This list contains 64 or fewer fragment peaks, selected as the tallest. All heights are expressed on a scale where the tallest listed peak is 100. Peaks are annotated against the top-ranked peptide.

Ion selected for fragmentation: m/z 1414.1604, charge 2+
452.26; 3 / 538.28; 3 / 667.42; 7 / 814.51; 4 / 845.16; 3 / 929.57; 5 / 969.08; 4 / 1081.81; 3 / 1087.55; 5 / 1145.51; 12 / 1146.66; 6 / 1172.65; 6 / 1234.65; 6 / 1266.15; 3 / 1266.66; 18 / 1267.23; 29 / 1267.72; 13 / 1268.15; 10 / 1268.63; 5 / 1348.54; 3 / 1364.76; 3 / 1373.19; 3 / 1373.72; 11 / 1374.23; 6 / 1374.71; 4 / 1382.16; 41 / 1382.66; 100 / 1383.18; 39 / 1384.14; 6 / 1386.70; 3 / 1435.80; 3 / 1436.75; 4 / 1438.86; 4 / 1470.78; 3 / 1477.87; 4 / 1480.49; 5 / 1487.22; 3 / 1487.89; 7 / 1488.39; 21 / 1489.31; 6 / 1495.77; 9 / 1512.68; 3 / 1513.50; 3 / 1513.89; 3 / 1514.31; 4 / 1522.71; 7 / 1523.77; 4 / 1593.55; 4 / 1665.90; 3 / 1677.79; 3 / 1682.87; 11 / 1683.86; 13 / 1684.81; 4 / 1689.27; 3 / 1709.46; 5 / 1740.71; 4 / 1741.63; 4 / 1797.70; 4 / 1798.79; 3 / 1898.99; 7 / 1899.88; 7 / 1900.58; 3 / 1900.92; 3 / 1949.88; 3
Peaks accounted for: 538.28 y2, 667.42 y3, 814.51 y4, 1087.55 y6, 1234.65 y7, 1348.54 y8, 1435.80 y9, 1522.71 y10, 1682.87 y11, 1797.70 y12, 1898.99 y13, 452.26 b1, 929.57 b6, 1145.51 b8, 1593.55 b12, 1740.71 b13, 1665.90 y11-NH3, 1146.66 b8 isotope, 1523.77 y10 isotope, 1683.86 y11 isotope, 1741.63 b13 isotope, 1798.79 y12 isotope, 1899.88 y13 isotope
Suggested sequence: (tmtpro)-M(ox)FGSSVTDC(cam)SSNFC(cam)LFESK(tmtpro)
ID confidence: highly likely, 90%
Modifications: a TMTpro tag on the N-terminus, oxidation on M1, carbamidomethylation on C9, carbamidomethylation on C14 and a TMTpro tag on K19; Formula: C109[13C]14H189N25[15N]4O40S3; Calculated monoisotopic mass: 2826.3160 Da; Mass error: -3.4 ppm; Share of listed intensity explained: 23%; Observed mass: 2826.306 Da; Stretches of unproven order: F2-V6, C14-L15, S18-K19

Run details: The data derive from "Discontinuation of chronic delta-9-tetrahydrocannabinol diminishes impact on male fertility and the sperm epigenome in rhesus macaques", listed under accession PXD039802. The sample is from Macaca mulatta. Sample conditions: run type: fraction series; material: seminal fluid; mixed conditions: pre-THC, moderate THC, heavy THC and post-discontinuation samples plus pooled reference. Digestion of the proteins employed trypsin. Spectra were acquired on Orbitrap Fusion. Low-resolution MS/MS; allow 0.5 m/z on fragment masses.